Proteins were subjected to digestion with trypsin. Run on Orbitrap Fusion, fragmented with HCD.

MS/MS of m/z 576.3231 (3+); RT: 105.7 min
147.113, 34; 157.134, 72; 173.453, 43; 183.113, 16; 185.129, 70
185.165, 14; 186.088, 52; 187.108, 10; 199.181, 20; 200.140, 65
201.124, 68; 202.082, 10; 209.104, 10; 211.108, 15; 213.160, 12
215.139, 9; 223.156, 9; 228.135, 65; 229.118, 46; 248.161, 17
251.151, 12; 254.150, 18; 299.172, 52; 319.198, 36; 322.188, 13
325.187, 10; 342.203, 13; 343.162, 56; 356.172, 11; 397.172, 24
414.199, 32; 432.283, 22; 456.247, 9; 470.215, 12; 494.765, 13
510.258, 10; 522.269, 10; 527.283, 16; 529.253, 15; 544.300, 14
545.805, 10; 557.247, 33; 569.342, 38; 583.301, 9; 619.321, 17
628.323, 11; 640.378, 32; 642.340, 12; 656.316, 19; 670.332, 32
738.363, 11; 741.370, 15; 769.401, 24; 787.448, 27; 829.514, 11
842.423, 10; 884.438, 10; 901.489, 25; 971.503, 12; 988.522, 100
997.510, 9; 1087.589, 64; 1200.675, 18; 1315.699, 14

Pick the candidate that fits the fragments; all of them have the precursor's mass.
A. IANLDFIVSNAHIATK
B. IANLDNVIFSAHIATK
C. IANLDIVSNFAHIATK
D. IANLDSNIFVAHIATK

Answer: C (IANLDIVSNFAHIATK). Matched b and y ions stand at 13 for A, 12 for B, 16 for C and 13 for D.

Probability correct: 99%
Fragment assignments: 147.11 y1; 248.16 y2; 319.20 y3; 432.28 y4; 569.34 y5; 787.45 y7; 901.49 y8; 988.52 y9; 494.77 y9++; 544.30 y10++; 1200.68 y11; 1315.70 y12; 185.13 b2; 299.17 b3; 527.28 b5; 1087.59 b10; 971.50 y9-NH3; 510.26 b5-NH3; 157.13 a2; 185.17 internal IV-CO; 186.09 internal AN; 187.11 internal VS; 200.14 internal NL-CO; 201.12 internal LD-CO; 202.08 internal SN; 209.10 internal AH; 213.16 internal IV; 223.16 internal HI-CO; 228.14 internal NL; 229.12 internal LD; 251.15 internal HI; 322.19 internal AHI; 342.20 internal LDI; 343.16 internal NLD; 356.17 internal FAH; 414.20 internal ANLD; 456.25 internal NLDI; 470.22 internal NFAH